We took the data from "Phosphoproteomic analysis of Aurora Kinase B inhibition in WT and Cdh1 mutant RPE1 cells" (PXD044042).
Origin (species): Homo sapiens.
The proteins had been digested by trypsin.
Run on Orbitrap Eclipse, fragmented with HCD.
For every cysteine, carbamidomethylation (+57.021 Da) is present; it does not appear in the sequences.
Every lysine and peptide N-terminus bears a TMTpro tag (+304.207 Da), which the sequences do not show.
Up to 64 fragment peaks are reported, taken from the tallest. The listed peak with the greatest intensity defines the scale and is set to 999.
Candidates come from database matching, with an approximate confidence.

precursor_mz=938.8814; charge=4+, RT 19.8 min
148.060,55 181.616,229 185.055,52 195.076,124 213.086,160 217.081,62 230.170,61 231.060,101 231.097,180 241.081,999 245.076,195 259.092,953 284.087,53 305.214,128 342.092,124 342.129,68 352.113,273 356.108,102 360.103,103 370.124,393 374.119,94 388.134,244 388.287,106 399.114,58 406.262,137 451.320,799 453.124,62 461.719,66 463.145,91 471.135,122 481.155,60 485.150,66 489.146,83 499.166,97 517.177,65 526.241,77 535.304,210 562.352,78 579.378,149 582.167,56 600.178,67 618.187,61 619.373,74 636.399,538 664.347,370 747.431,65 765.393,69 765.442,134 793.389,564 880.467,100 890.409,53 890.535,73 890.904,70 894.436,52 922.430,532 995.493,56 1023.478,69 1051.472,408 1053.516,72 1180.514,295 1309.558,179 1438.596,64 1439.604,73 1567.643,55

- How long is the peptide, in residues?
  26 residues in total.

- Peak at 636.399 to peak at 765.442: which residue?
  The difference is 129.043, which corresponds to glutamate (E), residue mass 129.043.

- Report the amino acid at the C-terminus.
  Lysine, written K.

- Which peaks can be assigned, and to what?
  217.081 is internal ED-CO | 231.060 is internal DD | 231.097 is internal EE-CO | 241.081 is internal EE-H2O | 245.076 is internal ED | 259.092 is internal EE | 305.214 is whole tag | 342.092 is internal EDD-H2O | 356.108 is internal EED-H2O | 360.103 is internal EDD | 370.124 is internal EEE-H2O | 374.119 is internal EED | 388.134 is internal EEE | 406.262 is b1+ | 451.320 is y1+ | 489.146 is internal EEDD | 517.177 is internal EEEE | 535.304 is b2+ | 562.352 is y2-NH3+ | 579.378 is y2+ | 619.373 is y3-NH3+ | 636.399 is y3+ | 664.347 is b3+ | 747.431 is y4-H2O+ | 765.393 is a4+ | 765.442 is y4+ | 793.389 is b4+ | 880.467 is y5+ | 894.436 is a5+ | 922.430 is b5+ | 995.493 is y6+ | 1023.478 is a6+ | 1051.472 is b6+ | 1180.514 is b7+ | 1309.558 is b8+ | 1438.596 is b9+ | 1439.604 is b9+ isotope | 1567.643 is b10+

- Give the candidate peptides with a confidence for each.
  TEEEEEEEEEEEEDDEEEEGDDEGQK, near certain

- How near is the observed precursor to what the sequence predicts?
  The expected m/z is 938.8825, making the error -1.2 ppm.

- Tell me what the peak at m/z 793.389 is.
  The peak at m/z 793.389 is the ion b4+, which here means the first 4 residues (TEEE), charge 1+.

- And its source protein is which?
  Apoptotic chromatin condensation inducer in the nucleus (ACIN1, Q9UKV3), residues 269 to 294.

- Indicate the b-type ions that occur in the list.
  b1, b2, b3, b4, b5, b6, b7, b8, b9 and b10.